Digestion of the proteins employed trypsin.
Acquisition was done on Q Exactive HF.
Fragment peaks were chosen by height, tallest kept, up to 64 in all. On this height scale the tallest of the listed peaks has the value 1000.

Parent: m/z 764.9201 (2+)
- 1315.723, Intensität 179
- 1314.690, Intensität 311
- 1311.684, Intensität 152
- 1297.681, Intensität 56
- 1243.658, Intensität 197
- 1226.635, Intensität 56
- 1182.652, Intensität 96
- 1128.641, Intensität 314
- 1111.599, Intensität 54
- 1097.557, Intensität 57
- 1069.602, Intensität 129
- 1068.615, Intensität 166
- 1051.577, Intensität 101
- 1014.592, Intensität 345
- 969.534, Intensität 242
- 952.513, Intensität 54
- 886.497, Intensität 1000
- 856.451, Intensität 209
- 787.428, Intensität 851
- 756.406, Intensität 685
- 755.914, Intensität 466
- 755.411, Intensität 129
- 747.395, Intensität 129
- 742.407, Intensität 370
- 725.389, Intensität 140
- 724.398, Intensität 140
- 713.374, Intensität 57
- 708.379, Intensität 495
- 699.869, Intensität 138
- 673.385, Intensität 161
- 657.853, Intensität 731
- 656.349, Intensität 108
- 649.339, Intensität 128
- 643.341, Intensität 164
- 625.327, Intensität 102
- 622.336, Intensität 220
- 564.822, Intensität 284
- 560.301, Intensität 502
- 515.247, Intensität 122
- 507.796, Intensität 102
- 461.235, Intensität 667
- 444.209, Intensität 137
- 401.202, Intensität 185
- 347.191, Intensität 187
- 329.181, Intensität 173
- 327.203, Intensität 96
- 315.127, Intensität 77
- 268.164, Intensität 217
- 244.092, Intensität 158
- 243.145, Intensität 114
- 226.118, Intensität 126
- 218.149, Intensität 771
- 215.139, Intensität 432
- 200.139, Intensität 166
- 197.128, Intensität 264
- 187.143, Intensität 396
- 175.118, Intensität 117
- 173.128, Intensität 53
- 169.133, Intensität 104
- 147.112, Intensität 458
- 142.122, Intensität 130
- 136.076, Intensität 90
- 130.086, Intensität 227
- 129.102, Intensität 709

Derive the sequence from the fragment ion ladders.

The uncharged mass of the precursor at m/z 764.9201 (2+) is 1527.826 Da.

y ladder, read from the C-terminal end, beginning with water plus a proton (19.018):
y1 147.112: +128.094 = K
y2 218.149: +71.037 = A
y3 347.191: +129.042 = E
y4 461.235: +114.044 = N
y5 560.301: +99.066 = V
y6 673.385: +113.084 = L/I
y7 787.428: +114.043 = N
y8 886.497: +99.069 = V
y9 1014.592: +128.095 = K
y10 1128.641: +114.049 = N
y11 1243.658: +115.017 = D
y12 1314.690: +71.032 = A
Step from the last y ion to MH+: 214.14 = a gap that could be L/I + T

From a start of one proton (1.007), the b ions read from the N-terminal end:
b2 215.139: +214.132 = a gap that could be L/I + T
b ion 401.202: +186.063 = a gap that could be W, or A + D, or E + G
b ion 515.247: +114.045 = N
b ion 643.341: +128.094 = K
b ion 742.407: +99.066 = V
b ion 856.451: +114.044 = N
b ion 969.534: +113.083 = L/I
b ion 1068.615: +99.081 = V
b ion 1182.652: +114.037 = N
b ion 1311.684: +129.032 = E
How far from the last b ion to MH+ minus water? 199.14 = a gap that could be A + K

That gives <214.132>ADNKVNLVNEAK; these steps do not settle the rest. L is written for L/I.

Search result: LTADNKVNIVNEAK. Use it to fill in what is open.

The gap of 214.132 is LT, calculated 214.132.
Total: 1527.826 Da calculated, 1527.826 Da from the precursor.

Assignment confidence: 99%
What each peak is:
y1-H2O 129.102
y1-NH3 130.086
y1 147.112
a2 187.143
b2-H2O 197.128
y2-H2O 200.139
b2 215.139
y2 218.149
internal-NK 243.145
internal-NE 244.092
b3-H2O 268.164
internal-NEA 315.127
internal-VNI 327.203
y3-H2O 329.181
y3 347.191
b4 401.202
y4-NH3 444.209
y4 461.235
y9++ 507.796
b5 515.247
y5 560.301
y10++ 564.822
y11++ 622.336
b6-H2O 625.327
b6 643.341
y12-NH3++ 649.339
b12++ 656.349
y12++ 657.853
y6 673.385
y13-NH3++ 699.869
y13++ 708.379
b7-H2O 724.398
b7-NH3 725.389
b7 742.407
p-H2O++ 755.914
p-NH3++ 756.406
y7 787.428
b8 856.451
y8 886.497
b9-NH3 952.513
b9 969.534
y9 1014.592
b10-NH3 1051.577
b10 1068.615
y10-NH3 1111.599
y10 1128.641
b11 1182.652
y11-NH3 1226.635
y11 1243.658
y12-NH3 1297.681
b12 1311.684
y12 1314.690